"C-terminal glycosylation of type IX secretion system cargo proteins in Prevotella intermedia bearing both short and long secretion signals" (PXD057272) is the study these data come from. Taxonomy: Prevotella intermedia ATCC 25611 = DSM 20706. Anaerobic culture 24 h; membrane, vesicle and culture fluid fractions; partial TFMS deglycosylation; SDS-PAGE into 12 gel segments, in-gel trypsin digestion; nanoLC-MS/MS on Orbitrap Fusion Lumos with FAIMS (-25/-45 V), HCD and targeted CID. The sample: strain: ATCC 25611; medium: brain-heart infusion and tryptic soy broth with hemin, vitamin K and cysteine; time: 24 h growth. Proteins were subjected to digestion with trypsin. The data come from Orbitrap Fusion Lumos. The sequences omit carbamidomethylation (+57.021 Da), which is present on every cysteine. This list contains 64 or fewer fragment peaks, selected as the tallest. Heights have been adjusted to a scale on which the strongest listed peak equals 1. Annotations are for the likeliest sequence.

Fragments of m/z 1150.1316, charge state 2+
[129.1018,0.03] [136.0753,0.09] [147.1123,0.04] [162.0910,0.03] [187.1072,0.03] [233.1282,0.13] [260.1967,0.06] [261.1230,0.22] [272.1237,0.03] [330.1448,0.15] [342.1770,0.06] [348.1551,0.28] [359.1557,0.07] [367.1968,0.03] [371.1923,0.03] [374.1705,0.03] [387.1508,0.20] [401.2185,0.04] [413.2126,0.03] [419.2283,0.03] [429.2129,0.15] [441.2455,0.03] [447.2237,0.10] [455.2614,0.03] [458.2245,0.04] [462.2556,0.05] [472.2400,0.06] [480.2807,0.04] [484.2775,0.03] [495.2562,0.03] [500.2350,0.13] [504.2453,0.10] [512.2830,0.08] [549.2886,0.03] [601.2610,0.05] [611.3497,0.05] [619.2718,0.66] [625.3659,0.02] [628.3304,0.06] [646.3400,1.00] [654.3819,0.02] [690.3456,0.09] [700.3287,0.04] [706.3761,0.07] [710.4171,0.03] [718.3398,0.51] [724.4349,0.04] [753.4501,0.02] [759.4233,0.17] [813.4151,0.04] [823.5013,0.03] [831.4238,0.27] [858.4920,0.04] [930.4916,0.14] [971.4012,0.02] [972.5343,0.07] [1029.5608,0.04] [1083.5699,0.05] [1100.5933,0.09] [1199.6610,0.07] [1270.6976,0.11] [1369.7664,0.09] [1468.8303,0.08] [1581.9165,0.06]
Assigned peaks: 147.11 is y1 +K, 260.20 is y2 +I, 462.26 is y4 +SD, 549.29 is y5 +S, 646.34 is y6 +P, 759.42 is y7 +I, 858.49 is y8 +V, 972.53 is y9 +N, 1270.70 is y12 +AVQ, 1369.77 is y13 +V, 1468.83 is y14 +V, 1581.92 is y15 +I, 261.12 is b2 +[Delta:H(2)C(2)]-YA, 348.16 is b3 +S, 447.22 is b4 +V, 504.25 is b5 +G, 619.27 is b6 +D, 718.34 is b7 +V, 831.42 is b8 +I, 930.49 is b9 +V, 1029.56 is b10 +V, 1100.59 is b11 +A, 1199.66 is b12 +V, 129.10 is y1-H2O, 628.33 is y6-H2O, 1083.57 is y10-NH3, 330.14 is b3-H2O, 429.21 is b4-H2O, 601.26 is b6-H2O, 700.33 is b7-H2O, 813.42 is b8-H2O, 162.09 is a1, 233.13 is a2, 419.23 is a4, 690.35 is a7, 187.11 is internal SV, 272.12 is internal VGD, 342.18 is internal VQN, 359.16 is internal SVGD, 371.19 is internal VGDV, 387.15 is internal PSSD, 413.21 is internal AVQN, 441.25 is internal VQNV, 455.26 is internal QNVI, 500.24 is internal PSSDI, 136.08 is imm. Y
Top hit: [Delta:H(2)C(2)]-YASVGDVIVVAVQNVIPSSDIK
Reliability: 90%
Precursor mass error: +0.7 ppm
Matched intensity: 89%
Bonds covered: 19 of 21